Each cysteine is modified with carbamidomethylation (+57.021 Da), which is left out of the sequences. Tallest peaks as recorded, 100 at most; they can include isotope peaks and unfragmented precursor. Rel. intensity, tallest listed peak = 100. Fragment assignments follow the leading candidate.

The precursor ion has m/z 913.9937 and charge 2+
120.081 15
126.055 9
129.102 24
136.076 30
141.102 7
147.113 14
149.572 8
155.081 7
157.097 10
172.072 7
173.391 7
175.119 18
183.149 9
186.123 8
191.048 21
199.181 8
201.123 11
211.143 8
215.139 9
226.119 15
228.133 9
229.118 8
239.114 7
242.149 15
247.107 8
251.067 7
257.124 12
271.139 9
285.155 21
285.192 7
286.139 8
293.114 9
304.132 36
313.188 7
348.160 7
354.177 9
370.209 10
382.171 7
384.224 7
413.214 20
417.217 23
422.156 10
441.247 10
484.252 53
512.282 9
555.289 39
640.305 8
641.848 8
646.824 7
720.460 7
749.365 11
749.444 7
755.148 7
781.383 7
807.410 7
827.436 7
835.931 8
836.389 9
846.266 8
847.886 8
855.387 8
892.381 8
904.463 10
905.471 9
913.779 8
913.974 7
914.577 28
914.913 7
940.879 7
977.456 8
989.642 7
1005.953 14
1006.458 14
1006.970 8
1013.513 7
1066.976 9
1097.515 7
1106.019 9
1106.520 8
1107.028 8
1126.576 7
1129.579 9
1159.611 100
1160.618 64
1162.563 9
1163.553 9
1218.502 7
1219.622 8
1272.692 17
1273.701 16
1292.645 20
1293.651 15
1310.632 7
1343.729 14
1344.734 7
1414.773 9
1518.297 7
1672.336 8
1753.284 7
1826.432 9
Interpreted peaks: y1 +K at 147.113, y6 at 749.365, y7 +S at 836.389, y10 +PLL at 1159.611, y11 +L at 1272.692, y12 +A at 1343.729, y13 +A at 1414.773, b1 +(+43.01)-L at 157.097, b2 +Q at 285.155, b3 +Q at 413.214, b4 +A at 484.252, b5 +A at 555.289, y15-NH3^2+ at 827.436, a1 at 129.102, internal QAA at 271.139, internal QAAL at 384.224, y10 iso1 at 1160.618, y11 iso1 at 1273.701, y12 iso1 at 1344.734
Matches: {"(+43.01)-LQQAALPLLSNAECKK": 0.90}
Modified residues: carbamylation on the N-terminus
Formula: C78H135N23O25S
Mass error: +0.5 ppm
Matched intensity: 36%
Bond coverage: 9 of 15
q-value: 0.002
Observed mass: 1825.973 Da
Order taken from the database: P7-L9, N11-K15

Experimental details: Sample details: organism: human gut microbiota; material: fecal microbes (stool). The proteins had been digested by trypsin. Instrument = Orbitrap Fusion; fragmentation = HCD.